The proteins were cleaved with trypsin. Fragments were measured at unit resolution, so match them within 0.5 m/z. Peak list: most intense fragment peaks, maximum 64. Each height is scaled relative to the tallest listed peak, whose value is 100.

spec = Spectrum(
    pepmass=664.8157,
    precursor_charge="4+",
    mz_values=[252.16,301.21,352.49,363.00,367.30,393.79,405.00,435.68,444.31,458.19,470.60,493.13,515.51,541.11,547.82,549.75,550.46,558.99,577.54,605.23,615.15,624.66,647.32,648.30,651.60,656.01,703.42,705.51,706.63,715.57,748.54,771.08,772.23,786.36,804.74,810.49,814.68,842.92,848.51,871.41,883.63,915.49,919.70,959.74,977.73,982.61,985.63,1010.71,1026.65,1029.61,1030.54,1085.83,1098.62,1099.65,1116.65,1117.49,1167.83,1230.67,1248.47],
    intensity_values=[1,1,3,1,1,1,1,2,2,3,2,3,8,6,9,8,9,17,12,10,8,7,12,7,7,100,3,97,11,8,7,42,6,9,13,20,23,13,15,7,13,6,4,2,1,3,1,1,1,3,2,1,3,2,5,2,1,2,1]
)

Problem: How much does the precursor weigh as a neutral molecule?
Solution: The m/z less the proton mass (1.00728), all multiplied by 4, is 2655.234 Da.

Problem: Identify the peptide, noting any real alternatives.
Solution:
  LNYHEEENSMVTDFEDLK[+8.0142]ELGK[+8.0142]	99%

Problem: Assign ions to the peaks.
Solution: 656.01 y11++, 705.51 y12++, 771.08 y13++, 814.68 y14++, 810.49 y20+++, 558.99 b9++, 848.51 y21+++, 647.32 y11-NH3++ or y11-H2O++, 605.23 y10++, 786.36 b6, 547.82 y9++, 515.51 b8++, 871.41 y15++, 915.49 b7, 1116.65 b9, 458.19 b7++, 703.42 y6, 1029.61 b8, 352.49 y6++, 1030.54 b8 isotope, 1117.49 b9 isotope

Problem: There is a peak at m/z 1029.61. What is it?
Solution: At m/z 1029.61: b8, corresponding to the first 8 residues (LNYHEEEN), charge 1+.

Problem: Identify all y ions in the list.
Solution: y6, y9, y10, y11, y12, y13, y14, y15, y20 and y21.

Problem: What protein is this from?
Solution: Staphylococcal protein (ACR79_14080, X5E2E6), residues 9 to 30; number of other genes with the same peptide: 2.